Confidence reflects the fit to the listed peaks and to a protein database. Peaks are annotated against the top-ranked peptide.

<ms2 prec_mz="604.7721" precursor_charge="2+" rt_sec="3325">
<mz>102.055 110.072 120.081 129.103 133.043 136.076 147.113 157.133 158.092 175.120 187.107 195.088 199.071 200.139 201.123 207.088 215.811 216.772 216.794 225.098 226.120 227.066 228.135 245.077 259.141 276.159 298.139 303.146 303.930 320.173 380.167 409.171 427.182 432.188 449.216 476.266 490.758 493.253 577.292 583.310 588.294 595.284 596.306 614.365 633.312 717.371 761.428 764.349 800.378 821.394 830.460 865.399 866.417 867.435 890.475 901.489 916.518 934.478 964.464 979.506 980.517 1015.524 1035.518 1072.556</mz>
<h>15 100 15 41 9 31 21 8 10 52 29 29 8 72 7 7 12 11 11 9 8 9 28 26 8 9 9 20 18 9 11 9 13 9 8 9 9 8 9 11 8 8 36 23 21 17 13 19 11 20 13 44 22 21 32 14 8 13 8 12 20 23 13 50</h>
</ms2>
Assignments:
y1+	147.113
y2+	276.159
y5+	633.312
y6+	764.349
y7+	865.399
y8+	964.464
b2+	245.077
y1-H2O+	129.103
b2-H2O+	227.066
b4-H2O+	427.182
a1+	102.055
Proposed sequence: EDVTMDEIEK (high)
Molecular formula: C49H81N11O22S; Precursor error: +1.5 ppm; Matched intensity: 19%; Order not shown by the fragments: E1-D2, D6-I8
Likely co-fragmented peptide: YREFPQLTR, charge 2, m/z 605.32; its peaks: y1+ 175.120, b2+ 320.173, b3+ 449.216, y5+ 614.365, y6+ 761.428, b6+ 821.394, y7+ 890.475, b7+ 934.478

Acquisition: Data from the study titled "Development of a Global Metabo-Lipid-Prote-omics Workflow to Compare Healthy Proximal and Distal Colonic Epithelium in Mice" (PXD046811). Species: Mus musculus. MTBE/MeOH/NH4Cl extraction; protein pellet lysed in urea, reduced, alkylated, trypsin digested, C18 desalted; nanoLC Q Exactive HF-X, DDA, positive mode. Experimental condition: genotype: wild type; health: healthy. The sample was digested using trypsin. Spectra were acquired by HCD fragmentation; the instrument was Q Exactive HF-X.